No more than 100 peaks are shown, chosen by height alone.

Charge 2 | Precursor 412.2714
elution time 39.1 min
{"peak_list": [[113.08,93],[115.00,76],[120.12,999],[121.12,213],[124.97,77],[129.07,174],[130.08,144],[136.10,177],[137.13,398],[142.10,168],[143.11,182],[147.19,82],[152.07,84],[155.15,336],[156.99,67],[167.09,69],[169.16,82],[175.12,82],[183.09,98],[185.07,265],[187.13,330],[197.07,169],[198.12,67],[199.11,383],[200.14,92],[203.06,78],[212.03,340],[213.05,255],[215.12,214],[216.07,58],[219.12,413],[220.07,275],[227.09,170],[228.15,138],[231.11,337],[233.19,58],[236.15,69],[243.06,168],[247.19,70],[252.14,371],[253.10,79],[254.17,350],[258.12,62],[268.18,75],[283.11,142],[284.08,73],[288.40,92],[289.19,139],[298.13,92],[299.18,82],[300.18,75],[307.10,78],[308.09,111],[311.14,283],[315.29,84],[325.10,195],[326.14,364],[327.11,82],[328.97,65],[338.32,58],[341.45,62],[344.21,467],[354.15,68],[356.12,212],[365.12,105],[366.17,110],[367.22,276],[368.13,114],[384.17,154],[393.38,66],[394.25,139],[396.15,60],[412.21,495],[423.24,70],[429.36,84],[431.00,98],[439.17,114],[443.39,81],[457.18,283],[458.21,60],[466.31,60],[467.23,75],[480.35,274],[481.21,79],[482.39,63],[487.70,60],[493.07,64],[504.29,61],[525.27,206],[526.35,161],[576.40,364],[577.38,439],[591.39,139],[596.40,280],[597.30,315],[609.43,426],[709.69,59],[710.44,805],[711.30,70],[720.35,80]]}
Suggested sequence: LTELLVK(+8) [99%]
Molecular formula: C32[13C]6H70N6[15N]2O11 | Calculated mass: 822.5306 Da | Error: -2.9 ppm | Matched intensity: 29% | Bonds covered: 6 of 6
Fragment ions: 155.15: y1, 254.17: y2, 367.22: y3, 480.35: y4, 609.43: y5, 710.44: y6, 215.12: b2, 344.21: b3, 457.18: b4, 137.13: y1-H2O, 236.15: y2-H2O, 591.39: y5-H2O, 197.07: b2-H2O, 326.14: b3-H2O, 187.13: a2, 458.21: b4 M+1, 481.21: y4 M+1, 711.30: y6 M+1

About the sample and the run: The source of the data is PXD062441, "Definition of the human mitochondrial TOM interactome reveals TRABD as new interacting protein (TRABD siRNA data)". Taxon: Homo sapiens. Sample conditions: strain: HEK293 Flp-In T-REx; material: whole cell lysate; medium: SILAC DMEM high glucose with 10% dialyzed FBS; time: 72 h after siRNA transfection; silac mix: TRABD siRNA versus non-targeting siRNA. The proteins were cleaved with trypsin. The measurements used Orbitrap Ascend as the mass spectrometer and HCD for fragmentation. Fragment m/z values are accurate only to about 0.5.